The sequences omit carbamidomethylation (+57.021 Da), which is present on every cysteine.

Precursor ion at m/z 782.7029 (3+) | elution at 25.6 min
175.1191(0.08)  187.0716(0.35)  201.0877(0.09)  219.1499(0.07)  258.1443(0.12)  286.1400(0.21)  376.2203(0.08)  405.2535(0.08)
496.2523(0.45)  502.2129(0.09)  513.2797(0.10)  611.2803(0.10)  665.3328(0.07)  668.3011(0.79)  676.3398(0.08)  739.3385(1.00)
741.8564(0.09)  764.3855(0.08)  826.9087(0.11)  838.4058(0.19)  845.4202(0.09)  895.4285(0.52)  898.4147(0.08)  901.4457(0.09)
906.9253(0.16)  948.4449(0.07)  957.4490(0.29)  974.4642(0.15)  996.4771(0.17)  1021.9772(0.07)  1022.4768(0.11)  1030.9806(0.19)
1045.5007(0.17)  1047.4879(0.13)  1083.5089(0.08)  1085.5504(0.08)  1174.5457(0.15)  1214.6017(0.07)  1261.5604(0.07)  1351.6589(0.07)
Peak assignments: 376.22 (y(3) +TQK) | 513.28 (y(4) +H) | 764.39 (y(6) +NH) | 901.45 (y(7) +H) | 1085.55 (y(9) +AL) | 1214.60 (y(10) +E) | 1351.66 (y(11) +H) | 676.34 (y(11)++) | 741.86 (y(12)++ +M) | 826.91 (y(14)++ +AV) | 906.93 (y(15)++ +C) | 957.45 (y(16)++ +T) | 1030.98 (y(17)++ +F) | 187.07 (b(2) +GE) | 286.14 (b(3) +V) | 496.25 (y(4)-NH3) | 898.41 (y(15)-NH3++) | 948.44 (y(16)-H2O++) | 1021.98 (y(17)-H2O++) | 1022.48 (y(17)-NH3++) | 258.14 (a(3)) | 201.09 (internal EA)
Possible identities:
  GEVFTCAVMHEALHNHHTQK (99%)
Modifications: only the fixed ones
Mass error: +3.2 ppm
Share of listed intensity explained: 43%
Bonds covered: 13 of 19
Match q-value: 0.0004
Neutral mass: 2345.087 Da
Residues whose order the peaks leave open: G1-E2, A7-V8, A12-L13, N15-H16, T18-K20
Probably mixed in: KYIYNYEAESSTGVAGDSFSR, charge 3, m/z 782.03; its peaks: 175.12 (y(1)) | 405.25 (b(3)) | 611.28 (y(5)) | 668.30 (y(6)) | 739.34 (y(7)) | 838.41 (y(8)) | 845.42 (b(6)) | 895.43 (y(9)) | 974.46 (b(7)) | 996.48 (y(10)) | 1045.50 (b(8)) | 1083.51 (y(11)) | 1174.55 (b(9))

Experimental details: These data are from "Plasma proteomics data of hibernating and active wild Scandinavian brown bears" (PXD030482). Organism of origin: Ursus arctos arctos. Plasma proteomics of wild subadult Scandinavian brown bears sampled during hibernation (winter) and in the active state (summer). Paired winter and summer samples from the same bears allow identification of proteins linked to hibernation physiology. The sample: material: blood plasma (EDTA); extract: 50K MWCO filter permeate. The sample was digested using trypsin. Note that the data were acquired on Q Exactive HF with HCD fragmentation.